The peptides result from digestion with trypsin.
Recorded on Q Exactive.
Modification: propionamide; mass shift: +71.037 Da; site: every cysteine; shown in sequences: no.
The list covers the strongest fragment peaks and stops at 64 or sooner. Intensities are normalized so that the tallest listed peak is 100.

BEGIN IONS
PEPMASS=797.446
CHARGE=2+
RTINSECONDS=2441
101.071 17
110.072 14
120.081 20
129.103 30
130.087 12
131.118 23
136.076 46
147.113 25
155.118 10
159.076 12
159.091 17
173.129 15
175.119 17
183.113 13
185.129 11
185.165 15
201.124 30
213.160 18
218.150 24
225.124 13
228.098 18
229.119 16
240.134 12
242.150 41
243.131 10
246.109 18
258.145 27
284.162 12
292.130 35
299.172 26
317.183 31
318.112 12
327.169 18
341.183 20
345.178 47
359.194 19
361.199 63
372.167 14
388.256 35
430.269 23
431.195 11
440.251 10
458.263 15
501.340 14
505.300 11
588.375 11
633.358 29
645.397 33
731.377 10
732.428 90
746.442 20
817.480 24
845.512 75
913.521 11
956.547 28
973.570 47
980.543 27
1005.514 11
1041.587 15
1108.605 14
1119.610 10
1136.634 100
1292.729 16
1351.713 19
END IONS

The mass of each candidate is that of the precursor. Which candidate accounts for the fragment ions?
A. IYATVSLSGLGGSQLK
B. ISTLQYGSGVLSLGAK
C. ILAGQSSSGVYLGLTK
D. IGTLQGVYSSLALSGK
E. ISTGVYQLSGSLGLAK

Choose E, ISTGVYQLSGSLGLAK. Count the b and y ions that match: 3 for A, 7 for B, 1 for C, 3 for D and 14 for E.

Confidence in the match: 99%
What each peak is: 101.07: imm Q, 129.10: y1-H2O, 130.09: y1-NH3, 136.08: imm Y, 147.11: y1, 159.08: TG internal, 173.13: a2, 183.11: b2-H2O, 185.13: LA internal, 201.12: b2, 218.15: y2, 228.10: STG-H2O internal, 240.13: TGV-H2O internal, 246.11: STG internal, 258.15: TGV internal, 284.16: b3-H2O, 292.13: YQ internal, 341.18: b4-H2O, 345.18: STGV internal, 359.19: b4, 388.26: y4, 430.27: a5, 440.25: b5-H2O, 458.26: b5, 501.34: y5, 588.38: y6, 645.40: y7, 731.38: b7-H2O, 732.43: y8, 845.51: y9, 956.55: y10-NH3, 973.57: y10, 1119.61: y11-NH3, 1136.63: y11, 1292.73: y13
Probable co-eluting peptide: IQGWQYALGASGTIK/2 at m/z 796.93, with 242.15: b2, 299.17: b3, 505.30: y5, 633.36: y7, 746.44: y8, 817.48: y9, 980.54: y10, 1108.61: y11, 1351.71: y13